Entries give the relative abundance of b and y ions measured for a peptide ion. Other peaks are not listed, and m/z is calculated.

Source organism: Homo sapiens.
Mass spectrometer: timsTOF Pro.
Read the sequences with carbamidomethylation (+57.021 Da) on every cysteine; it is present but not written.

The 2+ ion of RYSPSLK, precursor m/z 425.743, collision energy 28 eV
260.197 60 y2+
407.204 84 b3+
531.314 44 y5+
591.289 100 b5+
694.377 32 y6+
704.373 9 b6+

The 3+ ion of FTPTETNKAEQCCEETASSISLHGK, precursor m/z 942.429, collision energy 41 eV
341.193 66 y3+
454.277 62 y4+
500.775 62 y10++
541.309 33 y5+
629.817 63 y12++
741.425 42 y7+
828.457 31 y8+
899.495 67 y9+
999.414 100 b17++
1000.542 25 y10+
1074.986 48 y19++
1129.585 6 y11+
1240.555 75 y22++
1247.590 40 b11+
1289.081 62 y23++

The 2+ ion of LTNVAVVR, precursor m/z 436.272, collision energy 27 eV
274.187 34 y2+
329.182 43 b3+
373.256 55 y3+
444.293 72 y4+
499.287 31 b5+
543.361 100 y5+
657.404 55 y6+
758.452 79 y7+

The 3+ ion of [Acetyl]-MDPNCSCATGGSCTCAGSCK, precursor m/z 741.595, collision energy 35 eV
307.143 32 y2+
451.197 39 y4+
472.175 76 y8++
522.234 100 y5+
544.202 6 y10++
572.713 75 y11++
682.265 73 y6+
783.312 35 y7+
943.343 31 y8+
967.850 73 y18++
1025.363 51 y19++
1030.375 30 y9+
1079.359 21 b9+
1087.396 17 y10+
1144.418 27 y11+
1245.466 32 y12+

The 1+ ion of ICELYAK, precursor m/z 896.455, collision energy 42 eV
381.213 83 y3+
403.165 89 b3+
516.249 97 b4+
623.340 92 y5+
679.312 65 b5+
750.349 100 b6+
783.371 54 y6+